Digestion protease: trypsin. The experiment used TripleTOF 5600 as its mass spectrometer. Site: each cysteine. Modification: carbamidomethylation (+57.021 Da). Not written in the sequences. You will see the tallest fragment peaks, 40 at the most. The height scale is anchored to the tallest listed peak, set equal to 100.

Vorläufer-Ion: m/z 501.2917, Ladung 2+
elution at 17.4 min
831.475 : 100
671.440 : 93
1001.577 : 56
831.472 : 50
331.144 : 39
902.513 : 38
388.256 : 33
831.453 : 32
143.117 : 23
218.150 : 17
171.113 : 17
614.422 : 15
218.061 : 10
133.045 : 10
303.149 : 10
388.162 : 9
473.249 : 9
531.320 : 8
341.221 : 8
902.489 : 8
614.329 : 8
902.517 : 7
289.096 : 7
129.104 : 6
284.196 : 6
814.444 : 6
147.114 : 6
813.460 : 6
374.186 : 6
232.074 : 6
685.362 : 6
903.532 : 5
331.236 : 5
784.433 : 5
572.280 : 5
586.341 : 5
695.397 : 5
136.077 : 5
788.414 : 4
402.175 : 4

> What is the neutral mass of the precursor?
Computed: 1000.569 Da. Method: (m/z − 1.00728) × 2.

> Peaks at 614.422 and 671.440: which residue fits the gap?
For a gap of 57.018, the match is glycine (G), with residue mass 57.021.

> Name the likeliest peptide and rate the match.
1. VACGIIGIAK	0.99

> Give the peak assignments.
mz,ion
133.045,Imm-C(cam)
143.117,a2
147.114,y1
171.113,b2
218.061,int CG
218.150,y2
232.074,int AC
284.196,int GII
289.096,int ACG
303.149,a3
331.144,b3
331.236,y3
388.162,b4
388.256,y4
586.341,a6
614.329,b6
614.422,y6
671.440,y7
784.433,b8
814.444,y8-NH3
831.475,y8
902.513,y9
1001.577,precursor